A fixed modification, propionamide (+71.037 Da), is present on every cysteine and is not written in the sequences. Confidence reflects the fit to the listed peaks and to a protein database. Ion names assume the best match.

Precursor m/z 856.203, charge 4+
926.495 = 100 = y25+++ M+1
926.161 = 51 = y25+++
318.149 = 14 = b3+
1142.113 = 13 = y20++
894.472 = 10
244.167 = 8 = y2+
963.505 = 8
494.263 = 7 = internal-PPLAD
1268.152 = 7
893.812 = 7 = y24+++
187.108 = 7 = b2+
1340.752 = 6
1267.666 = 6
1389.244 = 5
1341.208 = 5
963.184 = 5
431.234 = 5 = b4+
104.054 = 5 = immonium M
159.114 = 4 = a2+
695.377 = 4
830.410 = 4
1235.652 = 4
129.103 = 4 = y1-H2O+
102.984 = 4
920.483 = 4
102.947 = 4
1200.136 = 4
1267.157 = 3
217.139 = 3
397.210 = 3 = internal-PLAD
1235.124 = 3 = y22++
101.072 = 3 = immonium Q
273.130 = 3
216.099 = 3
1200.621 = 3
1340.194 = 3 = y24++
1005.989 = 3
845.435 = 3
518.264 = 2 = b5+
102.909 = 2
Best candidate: SVMLSQPPLADPVSQERQEPDLKVVASFEPK
Reliability: 90%
Next best: nothing close
Mods: none; Bonds covered: 9 of 30; Protein: Methyl-viologen-reducing hydrogenase, delta subunit (SAMN02745219_00995, A0A1M6DTN6); Precursor neutral mass: 3420.783 Da; Order not shown by the fragments: S1-V2, P8-L9, A10-D11, P12-E29, P30-K31

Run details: Organism of origin: Desulfofundulus sp. TPOSR. Experimental condition: strain: TPOSR (DSM 110707); genome: GCF_011393055.1; material: cells; treatment: lactate (20 mM) as electron donor; time: mid-exponential phase. The proteins were cleaved with trypsin. Spectra were acquired by HCD fragmentation; the instrument was Orbitrap Exploris 480.